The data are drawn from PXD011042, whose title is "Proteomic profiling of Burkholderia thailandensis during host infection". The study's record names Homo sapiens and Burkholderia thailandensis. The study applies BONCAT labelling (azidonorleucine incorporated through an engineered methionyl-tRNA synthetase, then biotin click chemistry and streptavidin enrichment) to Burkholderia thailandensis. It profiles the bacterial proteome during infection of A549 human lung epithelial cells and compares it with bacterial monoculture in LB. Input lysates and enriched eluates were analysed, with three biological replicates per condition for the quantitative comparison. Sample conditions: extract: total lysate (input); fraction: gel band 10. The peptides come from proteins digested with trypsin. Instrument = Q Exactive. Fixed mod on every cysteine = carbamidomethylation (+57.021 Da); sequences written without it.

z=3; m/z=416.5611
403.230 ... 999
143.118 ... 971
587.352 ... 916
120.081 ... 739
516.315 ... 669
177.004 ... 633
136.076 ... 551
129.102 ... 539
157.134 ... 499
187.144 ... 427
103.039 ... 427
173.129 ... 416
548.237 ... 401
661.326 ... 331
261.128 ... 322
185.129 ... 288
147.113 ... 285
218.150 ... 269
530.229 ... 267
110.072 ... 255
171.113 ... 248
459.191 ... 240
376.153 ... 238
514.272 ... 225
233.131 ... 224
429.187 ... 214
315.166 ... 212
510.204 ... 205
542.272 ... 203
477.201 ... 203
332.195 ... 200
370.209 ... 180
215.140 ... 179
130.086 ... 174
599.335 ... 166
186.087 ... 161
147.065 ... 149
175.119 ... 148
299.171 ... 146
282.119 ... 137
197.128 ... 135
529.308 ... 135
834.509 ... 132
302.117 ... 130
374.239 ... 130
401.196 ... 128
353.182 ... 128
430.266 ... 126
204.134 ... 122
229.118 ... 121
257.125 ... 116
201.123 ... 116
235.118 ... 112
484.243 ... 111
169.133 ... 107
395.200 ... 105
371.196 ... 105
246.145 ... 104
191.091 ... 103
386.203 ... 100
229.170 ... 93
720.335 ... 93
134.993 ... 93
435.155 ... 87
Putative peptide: M(+15.99)LDTAIALANAK (firm)
Elemental formula: C53H94N14O18S
Intensity explained: 44%
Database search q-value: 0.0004
Source protein: Glyceraldehyde-3-phosphate dehydrogenase (gap, A0AAW9CYQ8)
Residues: 325-336
Organism: Burkholderia thailandensis
Order not fixed by the main ion series: M1-L2
Ion assignments: 147.113 is y1; 218.150 is y2; 332.195 is y3; 403.230 is y4; 516.315 is y5; 587.352 is y6; 261.128 is b2; 376.153 is b3; 477.201 is b4; 548.237 is b5; 661.326 is b6; 129.102 is y1-H2O; 130.086 is y1-NH3; 201.123 is y2-NH3; 315.166 is y3-NH3; 386.203 is y4-NH3; 197.128 is b2-CH4SO; 459.191 is b4-H2O; 484.243 is b5-CH4SO; 530.229 is b5-H2O; 233.131 is a2; 257.125 is int. ANA; 299.171 is int. LAN; 370.209 is int. ALAN